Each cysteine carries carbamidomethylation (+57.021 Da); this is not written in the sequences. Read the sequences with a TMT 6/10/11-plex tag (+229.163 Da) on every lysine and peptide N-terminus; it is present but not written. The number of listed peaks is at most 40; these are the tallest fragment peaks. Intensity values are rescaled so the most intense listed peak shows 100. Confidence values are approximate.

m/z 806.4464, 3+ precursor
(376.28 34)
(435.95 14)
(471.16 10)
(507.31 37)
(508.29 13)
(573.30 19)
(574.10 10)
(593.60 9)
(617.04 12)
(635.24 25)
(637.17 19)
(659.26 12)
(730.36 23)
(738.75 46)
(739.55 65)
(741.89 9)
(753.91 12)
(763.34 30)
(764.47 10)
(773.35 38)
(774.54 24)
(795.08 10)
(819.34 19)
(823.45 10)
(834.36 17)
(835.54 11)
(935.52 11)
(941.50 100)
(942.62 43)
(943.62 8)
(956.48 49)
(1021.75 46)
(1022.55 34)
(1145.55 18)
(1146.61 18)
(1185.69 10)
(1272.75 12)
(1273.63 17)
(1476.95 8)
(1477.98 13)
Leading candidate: TQSLNPAPFSPLTAQQMK - near certain
Elemental formula: C102[13C]8H179N25[15N]2O31S
Calculated mass: 2416.3190 Da
Error: -0.7 ppm
Share of listed intensity explained: 73%
Protein match: Afadin (AFDN, P55196)
Residues: 1446-1463
Organism: Homo sapiens
Measured neutral mass: 2416.317 Da
Order taken from the database: T1-L4, P6-A7, P8-F9, P11-L12
Fragment assignments:
* 941.50 = b7
* 956.48 = b16²⁺
* 1021.75 = b17²⁺
* 738.75 = y11²⁺
* 942.62 = b7 isotope
* 773.35 = b5
* 507.31 = y2
* 376.28 = y1
* 763.34 = y4
* 635.24 = y3
* 730.36 = y11-NH3²⁺ or y11-H2O²⁺
* 819.34 = b14-H2O²⁺ or b14-NH3²⁺
* 637.17 = b10²⁺
* 573.30 = y8²⁺
* 1145.55 = y8
* 834.36 = y5
* 508.29 = y2 isotope
* 659.26 = b4
* 617.04 = y9²⁺
* 935.52 = y6
* 835.54 = y5 isotope
* 471.16 = b7²⁺
* 764.47 = y4 isotope
* 1185.69 = b9
* 823.45 = y13²⁺
* 741.89 = b12²⁺
* 593.60 = b9²⁺

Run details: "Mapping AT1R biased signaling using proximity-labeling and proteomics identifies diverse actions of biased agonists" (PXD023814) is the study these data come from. Derived from Homo sapiens. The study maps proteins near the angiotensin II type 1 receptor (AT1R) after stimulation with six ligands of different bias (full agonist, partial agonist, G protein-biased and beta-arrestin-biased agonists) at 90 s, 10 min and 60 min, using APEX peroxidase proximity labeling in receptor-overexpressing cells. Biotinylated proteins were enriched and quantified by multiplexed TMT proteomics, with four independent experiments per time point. Recorded for this sample: material: cells (streptavidin-enriched proximity-labeled proteins); genotype: doxycycline-inducible AT1R-APEX overexpression; extract: biotin-streptavidin enrichment; method: TMT multiplexed labeling, Orbitrap. Proteolytic enzyme: trypsin. The peptide ions were fragmented by CID. Fragment masses are of low resolution, good to about 0.5 m/z.